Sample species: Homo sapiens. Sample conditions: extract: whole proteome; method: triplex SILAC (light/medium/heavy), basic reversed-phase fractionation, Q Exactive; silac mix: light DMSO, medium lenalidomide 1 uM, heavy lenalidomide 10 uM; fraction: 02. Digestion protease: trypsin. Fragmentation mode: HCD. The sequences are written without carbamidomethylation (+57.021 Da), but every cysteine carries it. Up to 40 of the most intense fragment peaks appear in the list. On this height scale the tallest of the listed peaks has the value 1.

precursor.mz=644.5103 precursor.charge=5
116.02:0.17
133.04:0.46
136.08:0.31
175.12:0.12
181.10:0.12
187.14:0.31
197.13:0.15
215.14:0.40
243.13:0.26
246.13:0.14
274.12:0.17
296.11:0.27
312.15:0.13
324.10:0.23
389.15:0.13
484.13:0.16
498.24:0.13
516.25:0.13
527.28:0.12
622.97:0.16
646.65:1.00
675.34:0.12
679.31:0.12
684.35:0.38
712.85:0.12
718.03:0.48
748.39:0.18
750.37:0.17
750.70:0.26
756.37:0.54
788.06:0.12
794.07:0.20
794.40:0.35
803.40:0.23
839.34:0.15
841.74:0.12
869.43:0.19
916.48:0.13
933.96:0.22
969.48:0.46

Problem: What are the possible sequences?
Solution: ELICYCLDTIAENQAKNEHLQKENER
Match confidence: very high, 99%

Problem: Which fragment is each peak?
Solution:
m/z 175.12: y1
m/z 675.34: y5
m/z 803.40: y6
m/z 916.48: y7
m/z 527.28: y8^2
m/z 748.39: y12^2
m/z 869.43: y14^2
m/z 933.96: y15^2
m/z 622.97: y15^3
m/z 969.48: y16^2
m/z 646.65: y16^3
m/z 684.35: y17^3
m/z 718.03: y18^3
m/z 756.37: y19^3
m/z 794.07: y20^3
m/z 243.13: b2
m/z 516.25: b4
m/z 679.31: b5
m/z 839.34: b6
m/z 498.24: b4-H2O
m/z 215.14: a2
m/z 246.13: IC-CO internal
m/z 274.12: IC internal
m/z 296.11: CY-CO internal
m/z 324.10: CY internal
m/z 389.15: CLD internal
m/z 484.13: CYC internal
m/z 133.04: imm. C(cam)
m/z 136.08: imm. Y
m/z 794.40: y20^3 isotope

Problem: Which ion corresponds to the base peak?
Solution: The ion y16^3 gives the peak at m/z 646.65; it corresponds to the last 16 residues (AENQAKNEHLQKENER), charge 3+.

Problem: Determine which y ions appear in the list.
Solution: y1, y5, y6, y7, y8, y12, y14, y15, y16, y17, y18, y19 and y20.

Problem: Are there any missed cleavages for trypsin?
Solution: Uncut after K16 and K22; total 2.

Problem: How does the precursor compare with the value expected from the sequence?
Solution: The calculated m/z is 644.5099, so the error is +0.6 ppm.